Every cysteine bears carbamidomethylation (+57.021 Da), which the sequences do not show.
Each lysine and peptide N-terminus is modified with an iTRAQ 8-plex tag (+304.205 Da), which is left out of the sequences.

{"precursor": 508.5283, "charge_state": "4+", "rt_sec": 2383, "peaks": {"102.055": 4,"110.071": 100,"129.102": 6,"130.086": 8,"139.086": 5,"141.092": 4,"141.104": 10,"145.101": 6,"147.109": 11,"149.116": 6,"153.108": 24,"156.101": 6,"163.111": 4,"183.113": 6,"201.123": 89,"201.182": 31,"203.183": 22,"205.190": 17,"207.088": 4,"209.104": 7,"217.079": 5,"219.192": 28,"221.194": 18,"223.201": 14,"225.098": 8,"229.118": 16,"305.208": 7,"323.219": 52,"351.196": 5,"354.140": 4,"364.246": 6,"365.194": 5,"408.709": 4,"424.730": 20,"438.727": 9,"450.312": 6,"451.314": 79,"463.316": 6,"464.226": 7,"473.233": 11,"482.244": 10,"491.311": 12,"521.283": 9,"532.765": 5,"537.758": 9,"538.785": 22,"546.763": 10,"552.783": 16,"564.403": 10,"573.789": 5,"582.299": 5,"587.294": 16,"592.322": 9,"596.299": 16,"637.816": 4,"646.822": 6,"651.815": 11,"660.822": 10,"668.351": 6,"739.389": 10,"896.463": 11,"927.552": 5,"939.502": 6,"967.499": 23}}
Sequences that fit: {"DLFSEAHSEFLK": "99%"}
Modified residues: only the fixed ones | Precursor error: -4.6 ppm | Matched intensity: 34% | Protein: Protein disulfide-isomerase (Pdia3, D3K382) | Location: 162-173 | Taxon: Capra hircus | Precursor neutral mass: 2030.084 Da
What each peak is: {"y(1)": 451.314, "y(2)": 564.403, "y(5)": 927.552, "b(5)": 896.463, "b(6)": 967.499, "b(7)^2": 552.783, "b(8)^2": 596.299, "b(9)^2": 660.822, "b(8)-18^2": 587.294, "b(9)-18^2": 651.815, "a(6)": 939.502, "internal HSE": 354.140, "imm E": 102.055, "imm H": 110.071}

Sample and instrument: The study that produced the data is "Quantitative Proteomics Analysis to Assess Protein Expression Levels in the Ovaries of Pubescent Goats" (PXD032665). Origin (species): Capra hircus. The sample: strain: Anhui white goat; material: ovary; itraq mix: prepubertal and pubertal ovaries. Peptides were generated by digestion with trypsin. The peptides were measured on Q Exactive HF.